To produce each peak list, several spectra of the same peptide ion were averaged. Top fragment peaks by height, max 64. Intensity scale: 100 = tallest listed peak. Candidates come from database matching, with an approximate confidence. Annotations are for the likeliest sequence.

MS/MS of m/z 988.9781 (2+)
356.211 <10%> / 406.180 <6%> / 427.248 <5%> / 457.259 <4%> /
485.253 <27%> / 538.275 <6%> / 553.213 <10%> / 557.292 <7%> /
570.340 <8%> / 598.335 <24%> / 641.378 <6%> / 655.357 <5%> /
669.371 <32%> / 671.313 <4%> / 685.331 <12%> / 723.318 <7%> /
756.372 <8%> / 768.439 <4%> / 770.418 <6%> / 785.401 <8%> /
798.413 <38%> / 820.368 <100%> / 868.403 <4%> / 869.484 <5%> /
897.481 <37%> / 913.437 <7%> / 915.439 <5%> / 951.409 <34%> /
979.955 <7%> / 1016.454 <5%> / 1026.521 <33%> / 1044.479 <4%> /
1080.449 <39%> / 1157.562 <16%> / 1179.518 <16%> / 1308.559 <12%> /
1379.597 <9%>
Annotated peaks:
406.180: y3 +AC(+57.02)R
553.213: y4 +M(+15.99)
723.318: y6 +GL
820.368: y7 +P
951.409: y8 +M
1080.449: y9 +E
1179.518: y10 +V
1308.559: y11 +E
1379.597: y12 +A
356.211: b3 +LEI
485.253: b4 +E
598.335: b5 +L
669.371: b6 +A
798.413: b7 +E
897.481: b8 +V
1026.521: b9 +E
1157.562: b10 +M
756.372: y7-64
1016.454: y9-64
457.259: a4
570.340: a5
641.378: a6
770.418: a7
869.484: a8
979.955: precursor-18^2+
427.248: int. IELA
Rank 1: LEIELAEVEMPGLM(+15.99)AC(+57.02)R
Posterior probability: 99%
Mods: oxidation on M14 and carbamidomethylation on C16; Formula: C83H141N21O28S3; Theoretical neutral mass: 1975.9417 Da; Matched intensity: 88%

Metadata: Sample from Zea mays. Peptide fragmentation: CID.